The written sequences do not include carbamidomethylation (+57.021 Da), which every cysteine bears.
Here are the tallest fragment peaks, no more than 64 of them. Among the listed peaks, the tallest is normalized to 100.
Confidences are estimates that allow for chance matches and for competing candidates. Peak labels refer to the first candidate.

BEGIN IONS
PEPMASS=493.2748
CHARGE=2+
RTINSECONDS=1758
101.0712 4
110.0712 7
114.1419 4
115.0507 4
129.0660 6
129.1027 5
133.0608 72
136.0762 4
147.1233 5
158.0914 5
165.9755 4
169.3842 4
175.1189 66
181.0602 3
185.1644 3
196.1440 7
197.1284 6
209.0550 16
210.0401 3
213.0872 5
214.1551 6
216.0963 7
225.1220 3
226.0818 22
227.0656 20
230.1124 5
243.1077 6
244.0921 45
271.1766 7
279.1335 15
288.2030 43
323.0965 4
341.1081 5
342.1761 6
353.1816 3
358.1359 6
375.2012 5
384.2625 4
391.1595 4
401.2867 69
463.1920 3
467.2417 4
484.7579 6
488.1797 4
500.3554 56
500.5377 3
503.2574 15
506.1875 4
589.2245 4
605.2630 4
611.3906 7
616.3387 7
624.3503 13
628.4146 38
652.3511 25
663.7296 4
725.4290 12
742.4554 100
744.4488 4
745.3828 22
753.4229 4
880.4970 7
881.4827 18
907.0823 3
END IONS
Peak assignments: y(1) at 175.1189, y(2) at 288.2030, y(3) at 401.2867, y(4) at 500.3554, y(5) at 628.4146, y(6) at 742.4554, b(2) at 244.0921, b(3) at 358.1359, y(1)-NH3 at 158.0914, y(2)-NH3 at 271.1766, y(3)-NH3 at 384.2625, y(5)-NH3 at 611.3906, y(6)-NH3 at 725.4290, b(2)-H2O at 226.0818, b(2)-NH3 at 227.0656, b(3)-NH3 at 341.1081, a(2) at 216.0963, p-NH3++ at 484.7579, internal-QN at 243.1077, internal-NQV at 342.1761, imm Q at 101.0712
Leading candidate: DQNQVILR 99%
PTMs: none | Elemental formula: C41H72N14O14 | Calculated mass: 984.5352 Da | Precursor mass error: -0.2 ppm | Intensity explained: 60% | Bond coverage: 6 of 7 | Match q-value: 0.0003

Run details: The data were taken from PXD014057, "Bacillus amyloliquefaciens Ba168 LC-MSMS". The biological source of the sample is Bacillus amyloliquefaciens. The protease here was trypsin. Run on Q Exactive.